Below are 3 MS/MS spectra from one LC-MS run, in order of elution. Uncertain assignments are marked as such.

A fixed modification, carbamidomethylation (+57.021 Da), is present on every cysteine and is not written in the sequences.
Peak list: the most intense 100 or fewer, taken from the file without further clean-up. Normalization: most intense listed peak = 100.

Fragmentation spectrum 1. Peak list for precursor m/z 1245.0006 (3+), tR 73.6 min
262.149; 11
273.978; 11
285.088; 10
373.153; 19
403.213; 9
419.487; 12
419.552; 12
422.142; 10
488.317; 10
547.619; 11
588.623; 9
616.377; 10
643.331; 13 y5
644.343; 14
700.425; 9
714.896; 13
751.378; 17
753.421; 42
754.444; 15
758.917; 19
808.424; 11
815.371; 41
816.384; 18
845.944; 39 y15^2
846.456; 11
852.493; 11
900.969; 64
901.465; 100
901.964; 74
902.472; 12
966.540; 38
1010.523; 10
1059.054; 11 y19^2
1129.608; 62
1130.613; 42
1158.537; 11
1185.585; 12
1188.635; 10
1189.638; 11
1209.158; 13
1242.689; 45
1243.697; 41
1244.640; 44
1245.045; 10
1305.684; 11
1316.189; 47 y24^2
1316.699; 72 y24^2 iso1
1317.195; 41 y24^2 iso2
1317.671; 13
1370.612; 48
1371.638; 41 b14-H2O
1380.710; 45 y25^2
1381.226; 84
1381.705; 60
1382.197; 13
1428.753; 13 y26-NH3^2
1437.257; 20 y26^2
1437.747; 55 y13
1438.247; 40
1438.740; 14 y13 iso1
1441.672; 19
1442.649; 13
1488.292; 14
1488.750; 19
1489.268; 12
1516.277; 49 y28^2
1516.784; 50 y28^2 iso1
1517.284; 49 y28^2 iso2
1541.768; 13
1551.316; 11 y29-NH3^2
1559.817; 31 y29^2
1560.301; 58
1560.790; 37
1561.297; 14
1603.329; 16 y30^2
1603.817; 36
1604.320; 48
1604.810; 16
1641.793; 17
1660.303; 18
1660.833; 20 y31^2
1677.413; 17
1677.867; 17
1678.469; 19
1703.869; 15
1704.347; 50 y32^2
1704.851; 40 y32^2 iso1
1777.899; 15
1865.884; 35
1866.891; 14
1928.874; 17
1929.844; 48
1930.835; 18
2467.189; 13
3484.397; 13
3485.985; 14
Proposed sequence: LVLSN[Deamidated]SSGTIESEAQVVVLDRPLPPGGPFEPEEIR [weak] / LVLSNSSGTIESEAQVVVLDRPLPPGGPFEPEEIR via the M+1 peak [weak]

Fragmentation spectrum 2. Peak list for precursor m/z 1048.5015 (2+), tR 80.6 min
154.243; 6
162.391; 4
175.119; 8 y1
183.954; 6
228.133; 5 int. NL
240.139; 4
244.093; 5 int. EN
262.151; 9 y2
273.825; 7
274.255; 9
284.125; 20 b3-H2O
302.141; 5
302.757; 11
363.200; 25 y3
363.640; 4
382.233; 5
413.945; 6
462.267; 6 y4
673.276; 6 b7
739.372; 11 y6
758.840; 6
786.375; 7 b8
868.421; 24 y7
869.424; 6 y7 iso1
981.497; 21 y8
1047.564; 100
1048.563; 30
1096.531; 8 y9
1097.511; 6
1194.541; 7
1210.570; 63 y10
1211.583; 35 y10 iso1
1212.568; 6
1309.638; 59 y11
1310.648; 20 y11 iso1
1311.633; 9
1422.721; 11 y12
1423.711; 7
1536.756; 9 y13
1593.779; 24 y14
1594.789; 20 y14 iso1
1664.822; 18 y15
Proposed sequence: DSVEAGNLVNDIENYVTSR via the M+1 peak [very strong]

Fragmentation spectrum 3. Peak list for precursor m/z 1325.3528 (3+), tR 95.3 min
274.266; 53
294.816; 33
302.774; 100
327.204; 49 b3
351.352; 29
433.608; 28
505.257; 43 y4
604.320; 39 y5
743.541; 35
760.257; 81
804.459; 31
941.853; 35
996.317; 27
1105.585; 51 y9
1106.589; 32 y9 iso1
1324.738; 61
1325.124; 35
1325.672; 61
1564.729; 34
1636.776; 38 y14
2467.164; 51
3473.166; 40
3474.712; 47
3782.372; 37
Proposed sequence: NLVLVDELPSFAPIITSQVADLAN[Deamidated]EDTPQLYVLCGR via the M+2 peak [weak]

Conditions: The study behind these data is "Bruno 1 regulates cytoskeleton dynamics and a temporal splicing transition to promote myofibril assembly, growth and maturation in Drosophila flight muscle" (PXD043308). The biological material was derived from Drosophila melanogaster. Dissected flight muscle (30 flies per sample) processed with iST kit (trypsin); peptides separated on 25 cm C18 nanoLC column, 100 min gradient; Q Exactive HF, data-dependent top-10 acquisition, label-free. Recorded for this sample: material: flight muscle. Protease used: trypsin. Instrument used: Q Exactive HF. Fragmentation used: HCD.